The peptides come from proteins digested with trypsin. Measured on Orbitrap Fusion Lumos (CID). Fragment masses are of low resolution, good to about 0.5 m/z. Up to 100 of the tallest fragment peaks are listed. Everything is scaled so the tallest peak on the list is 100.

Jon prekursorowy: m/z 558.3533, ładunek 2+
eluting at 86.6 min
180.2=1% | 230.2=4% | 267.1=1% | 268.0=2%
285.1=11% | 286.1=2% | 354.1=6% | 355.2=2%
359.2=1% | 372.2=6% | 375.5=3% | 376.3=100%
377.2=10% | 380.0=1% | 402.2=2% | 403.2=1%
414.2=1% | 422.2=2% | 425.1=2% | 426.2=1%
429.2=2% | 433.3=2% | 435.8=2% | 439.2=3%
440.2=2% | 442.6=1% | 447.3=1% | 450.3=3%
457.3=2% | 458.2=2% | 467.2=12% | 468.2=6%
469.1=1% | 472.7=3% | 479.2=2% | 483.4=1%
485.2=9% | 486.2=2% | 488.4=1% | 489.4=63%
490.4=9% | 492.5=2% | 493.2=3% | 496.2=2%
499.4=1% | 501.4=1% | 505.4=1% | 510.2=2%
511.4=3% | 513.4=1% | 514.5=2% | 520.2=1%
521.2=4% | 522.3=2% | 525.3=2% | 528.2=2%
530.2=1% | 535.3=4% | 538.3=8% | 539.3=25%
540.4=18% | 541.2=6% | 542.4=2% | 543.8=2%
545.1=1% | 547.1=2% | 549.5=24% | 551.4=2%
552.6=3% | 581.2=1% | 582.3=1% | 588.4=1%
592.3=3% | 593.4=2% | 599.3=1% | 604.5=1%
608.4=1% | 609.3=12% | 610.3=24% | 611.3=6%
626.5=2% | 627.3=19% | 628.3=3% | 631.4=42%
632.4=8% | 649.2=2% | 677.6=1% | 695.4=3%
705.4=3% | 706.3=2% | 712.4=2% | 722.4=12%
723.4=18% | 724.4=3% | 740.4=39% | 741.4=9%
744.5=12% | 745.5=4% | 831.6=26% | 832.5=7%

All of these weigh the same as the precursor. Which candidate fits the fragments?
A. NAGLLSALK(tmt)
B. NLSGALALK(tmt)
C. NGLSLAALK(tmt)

(C)
In terms of matched b and y ions, the counts are 6 for A, 7 for B and 12 for C.

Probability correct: 0.99
Explained peaks: 285.1 (b3+); 354.1 (b4-H2O+); 372.2 (b4+); 376.3 (y1+); 377.2 (y1+ M+1); 467.2 (b5-H2O+); 485.2 (b5+); 486.2 (b5+ M+1); 489.4 (y2+); 490.4 (y2+ M+1); 538.3 (b6-H2O+); 539.3 (b6-NH3+); 549.5 (p-H2O++); 609.3 (b7-H2O+); 610.3 (b7-NH3+); 611.3 (b7-NH3+ M+1); 627.3 (b7+); 628.3 (b7+ M+1); 631.4 (y4+); 632.4 (y4+ M+1); 712.4 (a8+); 722.4 (b8-H2O+); 723.4 (b8-NH3+); 724.4 (b8-NH3+ M+1); 740.4 (b8+); 741.4 (b8+ M+1); 744.5 (y5+); 745.5 (y5+ M+1); 831.6 (y6+); 832.5 (y6+ M+1)